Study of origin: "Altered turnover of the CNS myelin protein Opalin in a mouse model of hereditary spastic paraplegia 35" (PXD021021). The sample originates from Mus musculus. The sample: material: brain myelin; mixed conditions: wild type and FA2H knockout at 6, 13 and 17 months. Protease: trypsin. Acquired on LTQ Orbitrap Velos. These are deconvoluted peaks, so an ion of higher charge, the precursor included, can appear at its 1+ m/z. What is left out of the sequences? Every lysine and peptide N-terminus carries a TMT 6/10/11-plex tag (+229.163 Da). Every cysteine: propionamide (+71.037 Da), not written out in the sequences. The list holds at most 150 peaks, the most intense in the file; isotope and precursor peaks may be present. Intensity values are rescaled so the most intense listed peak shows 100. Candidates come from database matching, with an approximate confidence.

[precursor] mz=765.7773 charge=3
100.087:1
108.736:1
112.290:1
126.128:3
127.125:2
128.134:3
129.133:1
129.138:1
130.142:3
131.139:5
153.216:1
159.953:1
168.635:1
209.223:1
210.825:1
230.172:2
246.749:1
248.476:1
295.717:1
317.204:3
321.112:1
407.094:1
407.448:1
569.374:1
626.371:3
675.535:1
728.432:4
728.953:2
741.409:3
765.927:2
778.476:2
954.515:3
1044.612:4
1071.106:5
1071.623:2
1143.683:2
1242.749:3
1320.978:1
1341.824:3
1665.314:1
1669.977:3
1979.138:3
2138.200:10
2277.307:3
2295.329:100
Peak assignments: 126.128 -> tag reporter, 127.125 -> tag reporter, 128.134 -> tag reporter, 129.133 -> tag reporter, 129.138 -> tag reporter, 130.142 -> tag reporter, 131.139 -> tag reporter, 230.172 -> tag ion, 317.204 -> b1, 626.371 -> y3, 728.432 -> b10^2, 741.409 -> y4, 954.515 -> y6, 1044.612 -> b6, 1143.683 -> b7, 1242.749 -> b8, 1341.824 -> b9, 1669.977 -> b12, 1979.138 -> y14, 2295.329 -> p
Possible sequences:
1. SPGTKDVVVNVDYSK, high
PTMs: only the fixed ones; Precursor mass error: +0.4 ppm; Explained intensity: 76%; Bond coverage: 8 of 14; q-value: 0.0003; From protein: Solute carrier family 12 member 2 (Slc12a2, P55012); Stretches of unproven order: P2-D6, Y13-K15